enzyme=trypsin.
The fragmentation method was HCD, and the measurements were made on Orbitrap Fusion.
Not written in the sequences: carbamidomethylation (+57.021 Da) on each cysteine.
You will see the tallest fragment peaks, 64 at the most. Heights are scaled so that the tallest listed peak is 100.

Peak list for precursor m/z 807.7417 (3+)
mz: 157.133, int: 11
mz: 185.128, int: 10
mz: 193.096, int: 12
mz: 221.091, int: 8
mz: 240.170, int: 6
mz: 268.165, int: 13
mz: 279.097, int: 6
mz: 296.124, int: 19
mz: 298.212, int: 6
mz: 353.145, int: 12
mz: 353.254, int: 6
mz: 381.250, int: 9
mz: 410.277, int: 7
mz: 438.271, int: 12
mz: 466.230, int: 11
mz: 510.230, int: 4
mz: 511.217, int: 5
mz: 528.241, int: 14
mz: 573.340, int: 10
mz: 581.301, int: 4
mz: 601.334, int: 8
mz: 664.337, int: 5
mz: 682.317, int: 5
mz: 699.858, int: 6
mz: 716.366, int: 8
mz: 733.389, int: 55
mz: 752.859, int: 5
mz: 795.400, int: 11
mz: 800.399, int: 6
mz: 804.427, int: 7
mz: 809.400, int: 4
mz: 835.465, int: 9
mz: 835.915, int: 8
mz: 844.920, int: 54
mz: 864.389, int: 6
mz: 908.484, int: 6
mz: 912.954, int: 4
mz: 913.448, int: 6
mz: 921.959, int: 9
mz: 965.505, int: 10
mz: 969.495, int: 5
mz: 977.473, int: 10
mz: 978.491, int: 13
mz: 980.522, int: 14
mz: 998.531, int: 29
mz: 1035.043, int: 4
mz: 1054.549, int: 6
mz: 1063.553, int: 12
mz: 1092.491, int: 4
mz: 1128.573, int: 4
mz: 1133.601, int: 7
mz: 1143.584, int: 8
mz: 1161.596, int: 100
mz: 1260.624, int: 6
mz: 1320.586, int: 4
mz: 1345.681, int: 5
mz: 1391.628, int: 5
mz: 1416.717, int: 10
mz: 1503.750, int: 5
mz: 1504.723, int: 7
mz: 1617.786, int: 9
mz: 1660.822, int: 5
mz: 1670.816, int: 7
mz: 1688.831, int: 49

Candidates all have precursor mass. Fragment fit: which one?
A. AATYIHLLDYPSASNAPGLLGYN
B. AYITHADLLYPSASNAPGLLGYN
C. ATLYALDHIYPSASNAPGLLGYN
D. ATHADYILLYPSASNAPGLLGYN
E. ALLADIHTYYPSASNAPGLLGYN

The answer is E. Looking at matched b and y ions, we get 20 for A, 20 for B, 20 for C, 20 for D and 23 for E.

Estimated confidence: firm
Peaks accounted for: 157.133 [a(2)], 185.128 [b(2)], 193.096 [int. GY-CO], 221.091 [int. GY], 268.165 [int. PGL], 279.097 [y(2)-NH3], 296.124 [y(2)], 298.212 [b(3)], 353.145 [y(3)], 381.250 [int. PGLL], 438.271 [int. PGLLG], 466.230 [y(4)], 511.217 [int. YYPS], 528.241 [int. PSASNA], 581.301 [b(10)++], 601.334 [int. PGLLGY], 664.337 [b(12)-H2O++], 699.858 [b(13)-H2O++], 716.366 [y(7)-NH3], 733.389 [y(7)], 800.399 [b(15)-H2O++], 804.427 [y(8)], 809.400 [b(15)++], 835.465 [b(8)], 835.915 [b(16)-H2O++], 844.920 [b(16)++], 912.954 [b(18)-H2O++], 913.448 [b(18)-NH3++], 921.959 [b(18)++], 969.495 [b(19)-H2O++], 978.491 [b(19)++], 980.522 [b(9)-H2O], 998.531 [b(9)], 1035.043 [b(20)++], 1054.549 [b(21)-H2O++], 1063.553 [b(21)++], 1133.601 [a(10)], 1143.584 [b(10)-H2O], 1161.596 [b(10)], 1260.624 [y(13)], 1345.681 [b(12)], 1416.717 [b(13)], 1503.750 [b(14)], 1617.786 [b(15)], 1670.816 [b(16)-H2O], 1688.831 [b(16)]